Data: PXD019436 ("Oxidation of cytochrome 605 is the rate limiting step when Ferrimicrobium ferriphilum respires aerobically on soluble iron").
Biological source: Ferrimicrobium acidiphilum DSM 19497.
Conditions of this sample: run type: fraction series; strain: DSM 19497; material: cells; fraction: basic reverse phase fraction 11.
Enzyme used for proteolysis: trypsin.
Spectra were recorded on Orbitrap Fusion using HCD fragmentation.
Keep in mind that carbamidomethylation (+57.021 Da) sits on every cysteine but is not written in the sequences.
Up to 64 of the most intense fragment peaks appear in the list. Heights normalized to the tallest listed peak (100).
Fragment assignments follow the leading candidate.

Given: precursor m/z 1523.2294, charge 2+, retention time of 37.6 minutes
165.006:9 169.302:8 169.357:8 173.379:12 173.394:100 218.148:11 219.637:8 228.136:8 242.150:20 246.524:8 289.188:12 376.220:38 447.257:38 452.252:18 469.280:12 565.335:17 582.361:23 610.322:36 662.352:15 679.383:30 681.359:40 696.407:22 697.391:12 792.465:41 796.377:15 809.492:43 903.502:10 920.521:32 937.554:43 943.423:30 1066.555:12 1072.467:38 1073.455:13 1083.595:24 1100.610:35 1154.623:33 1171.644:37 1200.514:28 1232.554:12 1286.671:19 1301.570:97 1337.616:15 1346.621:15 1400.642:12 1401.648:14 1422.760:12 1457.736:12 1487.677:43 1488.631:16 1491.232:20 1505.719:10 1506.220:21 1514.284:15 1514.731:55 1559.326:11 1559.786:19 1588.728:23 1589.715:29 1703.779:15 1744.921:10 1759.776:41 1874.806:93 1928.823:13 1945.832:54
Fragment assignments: 218.15 is y2; 289.19 is y3; 376.22 is y4; 447.26 is y5; 610.32 is y6; 681.36 is y7; 796.38 is y8; 943.42 is y9; 1072.47 is y10; 1200.51 is y11; 1301.57 is y12; 1400.64 is y13; 1487.68 is y14; 1588.73 is y15; 1759.78 is y17; 1874.81 is y18; 1945.83 is y19; 1232.55 is y23++; 242.15 is b3; 469.28 is b5; 582.36 is b6; 696.41 is b7; 809.49 is b8; 937.55 is b9; 1100.61 is b10; 1171.64 is b11; 1286.67 is b12; 1457.74 is b14; 1744.92 is b17; 1928.82 is y19-NH3; 1337.62 is y25-NH3++; 452.25 is b5-NH3; 565.34 is b6-NH3; 679.38 is b7-NH3; 792.47 is b8-NH3; 920.52 is b9-NH3; 1083.60 is b10-NH3; 1154.62 is b11-NH3; 1491.23 is precursor-CH4SO++; 1514.73 is precursor-NH3++; 228.14 is LN internal; 1401.65 is y13 13C
Sequence: GLALNLNLQYAN(deam)GNTSVTQEM(ox)DAYASAAK - near certain, 99%
Mass error: +1.5 ppm | Matched intensity: 77% | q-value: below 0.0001 | From protein: Periplasmic oligopeptide-binding protein (oppA, A0A0D8FXN5) | Residues: 460-488 | Observed mass: 3044.444 Da